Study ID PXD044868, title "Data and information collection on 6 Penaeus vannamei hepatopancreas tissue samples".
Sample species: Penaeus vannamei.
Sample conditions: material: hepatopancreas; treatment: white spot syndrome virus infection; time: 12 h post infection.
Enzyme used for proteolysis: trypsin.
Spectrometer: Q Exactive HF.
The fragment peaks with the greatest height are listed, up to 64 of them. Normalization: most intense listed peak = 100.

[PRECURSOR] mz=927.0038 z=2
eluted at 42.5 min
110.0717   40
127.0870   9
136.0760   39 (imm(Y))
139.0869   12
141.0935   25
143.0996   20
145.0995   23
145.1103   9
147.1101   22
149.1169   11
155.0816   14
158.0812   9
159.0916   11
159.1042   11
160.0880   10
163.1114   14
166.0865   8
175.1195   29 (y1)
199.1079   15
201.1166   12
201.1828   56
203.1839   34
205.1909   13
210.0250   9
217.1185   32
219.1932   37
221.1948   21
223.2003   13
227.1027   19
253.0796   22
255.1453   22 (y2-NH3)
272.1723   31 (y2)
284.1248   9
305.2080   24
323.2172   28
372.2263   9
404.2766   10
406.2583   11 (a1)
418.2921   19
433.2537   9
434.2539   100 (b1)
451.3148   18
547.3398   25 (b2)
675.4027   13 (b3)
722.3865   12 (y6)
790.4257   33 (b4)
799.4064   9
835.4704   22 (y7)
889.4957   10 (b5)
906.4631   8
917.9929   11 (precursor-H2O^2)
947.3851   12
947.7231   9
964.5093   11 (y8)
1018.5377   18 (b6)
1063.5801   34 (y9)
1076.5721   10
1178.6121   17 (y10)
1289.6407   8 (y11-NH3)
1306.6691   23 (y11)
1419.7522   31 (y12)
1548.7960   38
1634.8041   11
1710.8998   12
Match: [iTRAQ8plex]-EIQDVEISTYVPR (confidence 0.99)
Formula: C75[13C]7H133N20[15N]O27
Theoretical neutral mass: 1851.9885 Da
Precursor error: +2.5 ppm
Backbone bonds with an ion: 9 of 12
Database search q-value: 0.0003
Measured neutral mass: 1851.993 Da